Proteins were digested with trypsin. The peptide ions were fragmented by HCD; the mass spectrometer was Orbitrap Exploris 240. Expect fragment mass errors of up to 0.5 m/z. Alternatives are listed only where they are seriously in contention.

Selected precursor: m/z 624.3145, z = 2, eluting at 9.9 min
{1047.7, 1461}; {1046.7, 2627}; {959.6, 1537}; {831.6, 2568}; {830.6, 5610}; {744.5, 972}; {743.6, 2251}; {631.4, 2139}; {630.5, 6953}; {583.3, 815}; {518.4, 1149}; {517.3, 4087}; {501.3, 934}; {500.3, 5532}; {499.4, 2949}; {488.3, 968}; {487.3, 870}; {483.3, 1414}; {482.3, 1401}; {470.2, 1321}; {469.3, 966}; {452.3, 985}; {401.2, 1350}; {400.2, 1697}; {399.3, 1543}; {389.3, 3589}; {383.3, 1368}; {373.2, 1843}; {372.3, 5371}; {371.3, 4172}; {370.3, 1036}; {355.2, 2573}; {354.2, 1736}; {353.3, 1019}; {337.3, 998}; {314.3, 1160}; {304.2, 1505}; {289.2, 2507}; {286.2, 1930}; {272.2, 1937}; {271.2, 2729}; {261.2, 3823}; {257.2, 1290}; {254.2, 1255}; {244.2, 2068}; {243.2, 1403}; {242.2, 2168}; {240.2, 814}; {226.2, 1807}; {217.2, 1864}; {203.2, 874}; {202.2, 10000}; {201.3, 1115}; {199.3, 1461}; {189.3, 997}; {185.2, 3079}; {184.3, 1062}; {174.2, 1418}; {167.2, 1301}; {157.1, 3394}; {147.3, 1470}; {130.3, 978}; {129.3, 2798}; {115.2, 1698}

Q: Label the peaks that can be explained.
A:
129.3 y1-H2O
147.3 y1
174.2 a2
184.3 b2-H2O
185.2 b2-NH3
202.2 b2
244.2 y2-NH3
261.2 y2 or a3
271.2 b3-H2O
289.2 b3
371.3 y3-H2O
372.3 y6^2 or y3-NH3
389.3 y3
400.2 b4-H2O
487.3 b5-H2O
488.3 b5-NH3
499.4 y4-H2O
500.3 y4-NH3
501.3 y4-NH3+i
517.3 y4
518.4 y4+i
630.5 y5
631.4 y5+i
743.6 y6
744.5 y6+i
830.6 y7
831.6 y7+i
959.6 y8
1046.7 y9
1047.7 y9+i

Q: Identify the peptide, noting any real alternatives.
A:
1. SNSESIIQQNK (high)

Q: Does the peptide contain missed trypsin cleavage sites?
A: Zero missed sites.